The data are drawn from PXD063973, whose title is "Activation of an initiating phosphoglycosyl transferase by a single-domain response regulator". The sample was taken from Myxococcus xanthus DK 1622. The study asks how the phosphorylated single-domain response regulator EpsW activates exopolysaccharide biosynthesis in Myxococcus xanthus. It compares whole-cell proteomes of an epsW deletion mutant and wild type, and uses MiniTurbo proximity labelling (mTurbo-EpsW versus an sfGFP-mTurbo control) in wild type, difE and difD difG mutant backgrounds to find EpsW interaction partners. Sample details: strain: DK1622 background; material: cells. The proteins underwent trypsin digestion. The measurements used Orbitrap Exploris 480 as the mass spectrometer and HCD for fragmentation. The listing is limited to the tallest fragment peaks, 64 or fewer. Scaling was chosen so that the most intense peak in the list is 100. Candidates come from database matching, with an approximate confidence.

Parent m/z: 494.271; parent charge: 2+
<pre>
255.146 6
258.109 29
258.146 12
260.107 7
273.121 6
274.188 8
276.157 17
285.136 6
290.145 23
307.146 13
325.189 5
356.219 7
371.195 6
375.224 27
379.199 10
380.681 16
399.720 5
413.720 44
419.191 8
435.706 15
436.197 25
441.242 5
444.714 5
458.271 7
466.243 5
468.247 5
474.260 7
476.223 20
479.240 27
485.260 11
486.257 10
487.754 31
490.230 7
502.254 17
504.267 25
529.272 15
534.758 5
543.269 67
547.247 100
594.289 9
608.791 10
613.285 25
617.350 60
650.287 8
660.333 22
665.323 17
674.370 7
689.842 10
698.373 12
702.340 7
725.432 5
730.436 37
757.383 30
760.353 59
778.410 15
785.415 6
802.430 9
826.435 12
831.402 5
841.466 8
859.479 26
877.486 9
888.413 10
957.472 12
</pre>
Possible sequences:
#1 GAEIIEVEK (prob. 99%)
Modifications: none
Monoisotopic mass: 986.5284 Da
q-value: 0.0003
Source protein: DEAD/DEAH box helicase (MXAN_4573, Q1D3N2)
Position in protein: 494-502
Organism: Myxococcus xanthus
Stretches of unproven order: G1-A2, E8-K9
Marked peaks:
276.157  y2
375.224  y3
504.267  y4
617.350  y5
730.436  y6
859.479  y7
258.109  b3
371.195  b4
258.146  y2-18
486.257  y4-18
841.466  y7-18
356.219  internal EII
485.260  internal EIIE
Probable second peptide in the scan: LNHHPVQMQMPIGAEDR [z=4] - y2 290.145, y3 419.191, y4 490.230, b4 502.254, y5 547.247, y6 660.333, b6 698.373, y7 757.383, b7 826.435, b8 957.472